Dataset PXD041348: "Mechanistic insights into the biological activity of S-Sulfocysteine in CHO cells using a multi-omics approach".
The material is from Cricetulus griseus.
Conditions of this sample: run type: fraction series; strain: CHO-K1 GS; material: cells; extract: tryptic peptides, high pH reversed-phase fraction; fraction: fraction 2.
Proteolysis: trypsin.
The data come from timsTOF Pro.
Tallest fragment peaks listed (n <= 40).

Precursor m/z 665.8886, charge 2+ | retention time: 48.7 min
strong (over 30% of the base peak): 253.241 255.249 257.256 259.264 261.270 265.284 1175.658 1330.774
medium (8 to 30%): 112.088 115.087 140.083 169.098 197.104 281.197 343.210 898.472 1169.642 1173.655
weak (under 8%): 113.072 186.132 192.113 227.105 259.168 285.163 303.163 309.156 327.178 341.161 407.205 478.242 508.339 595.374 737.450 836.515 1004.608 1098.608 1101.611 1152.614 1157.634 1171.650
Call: (+42.01)-AGRPAVAASGK(+304.21) [very likely]
PTMs: acetylation on the N-terminus and a TMTpro tag on K11
Molecular formula: C51[13C]7H100N16[15N]2O17
Calculated monoisotopic mass: 1329.7689 Da
Precursor error: -4.7 ppm
Cleavages seen: 5 of 10
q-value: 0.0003
Species: Cricetulus griseus
Neutral mass: 1329.763 Da
Order taken from the database: A1-R3, P4-A5, G10-K11
Explained peaks:
imm. R-NH3 112.09
b3 327.18
b4-NH3 407.21
b5-NH3 478.24
y2 508.34
y3 595.37
y5 737.45
y6 836.52
y8 1004.61
p 1330.77